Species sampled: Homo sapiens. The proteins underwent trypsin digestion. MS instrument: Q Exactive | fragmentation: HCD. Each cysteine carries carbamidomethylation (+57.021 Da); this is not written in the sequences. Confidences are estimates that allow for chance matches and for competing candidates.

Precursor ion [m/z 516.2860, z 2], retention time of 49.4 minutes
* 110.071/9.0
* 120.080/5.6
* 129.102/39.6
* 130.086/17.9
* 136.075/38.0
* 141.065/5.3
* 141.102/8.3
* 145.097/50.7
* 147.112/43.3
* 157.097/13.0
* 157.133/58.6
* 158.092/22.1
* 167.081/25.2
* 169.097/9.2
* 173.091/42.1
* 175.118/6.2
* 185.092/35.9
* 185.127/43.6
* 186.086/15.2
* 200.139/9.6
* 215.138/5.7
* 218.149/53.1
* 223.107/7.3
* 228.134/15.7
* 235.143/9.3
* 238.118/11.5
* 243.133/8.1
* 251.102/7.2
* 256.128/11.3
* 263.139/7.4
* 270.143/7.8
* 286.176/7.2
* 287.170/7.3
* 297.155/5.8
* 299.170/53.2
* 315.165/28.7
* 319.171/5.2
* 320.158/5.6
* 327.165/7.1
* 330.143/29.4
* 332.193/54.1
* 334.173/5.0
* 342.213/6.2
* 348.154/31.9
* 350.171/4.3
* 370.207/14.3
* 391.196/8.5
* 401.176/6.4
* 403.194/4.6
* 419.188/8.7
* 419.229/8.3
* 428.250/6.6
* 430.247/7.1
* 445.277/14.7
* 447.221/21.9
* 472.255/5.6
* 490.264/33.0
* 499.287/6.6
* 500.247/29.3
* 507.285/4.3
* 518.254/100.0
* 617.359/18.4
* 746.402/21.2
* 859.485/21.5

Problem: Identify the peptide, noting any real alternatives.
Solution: TALETALNAK [almost certain, 99%]

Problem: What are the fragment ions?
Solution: {"147.112": "y1", "218.149": "y2", "332.193": "y3", "445.277": "y4", "617.359": "y6", "746.402": "y7", "859.485": "y8", "430.247": "y8 2+", "173.091": "b2", "286.176": "b3", "129.102": "y1-H2O", "130.086": "y1-NH3", "200.139": "y2-H2O", "315.165": "y3-NH3", "428.250": "y4-NH3", "499.287": "y5-NH3", "145.097": "a2", "507.285": "parent-H2O 2+", "299.170": "internal-ALN", "370.207": "internal-ALNA"}

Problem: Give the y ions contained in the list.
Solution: y1, y2, y3, y4, y6, y7 and y8.

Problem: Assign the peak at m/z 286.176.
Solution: What appears at m/z 286.176 is b3, namely the first 3 residues (TAL), charge 1+.

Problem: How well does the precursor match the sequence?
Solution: Theoretical m/z = 516.2902, thus error = -8.2 ppm.

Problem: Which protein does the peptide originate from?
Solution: SWI/SNF-related matrix-associated actin-dependent regulator of chromatin subfamily A member 4 (SMARCA4, P51532), residues 428 to 437.